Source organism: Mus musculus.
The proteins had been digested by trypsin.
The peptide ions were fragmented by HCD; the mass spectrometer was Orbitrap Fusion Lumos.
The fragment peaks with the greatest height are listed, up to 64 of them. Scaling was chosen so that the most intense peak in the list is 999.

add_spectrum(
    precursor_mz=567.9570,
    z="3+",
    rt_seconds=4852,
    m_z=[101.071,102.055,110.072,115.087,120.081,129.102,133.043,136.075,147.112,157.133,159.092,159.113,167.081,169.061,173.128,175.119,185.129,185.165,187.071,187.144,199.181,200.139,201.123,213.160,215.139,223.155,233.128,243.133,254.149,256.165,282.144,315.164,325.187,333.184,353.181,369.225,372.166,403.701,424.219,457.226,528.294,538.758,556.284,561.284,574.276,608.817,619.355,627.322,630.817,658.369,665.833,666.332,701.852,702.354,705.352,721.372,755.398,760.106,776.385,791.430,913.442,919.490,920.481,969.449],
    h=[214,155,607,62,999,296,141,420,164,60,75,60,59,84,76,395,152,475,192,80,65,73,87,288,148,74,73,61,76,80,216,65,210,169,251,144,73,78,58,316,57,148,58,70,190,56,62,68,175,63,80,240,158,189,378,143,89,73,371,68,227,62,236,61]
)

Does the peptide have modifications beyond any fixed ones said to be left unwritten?
No, none to report.

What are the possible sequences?
- EGLAALAYHAGLSDSAR	99%

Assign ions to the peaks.
110.072 = imm(H) | 136.075 = imm(Y) | 175.119 = y1 | 705.352 = y7 | 776.385 = y8 | 457.226 = y9++ | 353.181 = y7++ | 666.332 = y13++ | 913.442 = y9 | 282.144 = b3-H2O | 187.071 = b2 | 574.276 = y11++ | 702.354 = y14++ isotope | 630.817 = y12++ | 333.184 = y3 | 701.852 = y14++ | 102.055 = a1 | 185.129 = internal LA | 538.758 = y10++ | 201.123 = internal LS | 169.061 = b2-H2O | 256.165 = internal LAA | 173.128 = internal LS-CO | 372.166 = internal AYH | 157.133 = internal LA-CO | 424.219 = b5-H2O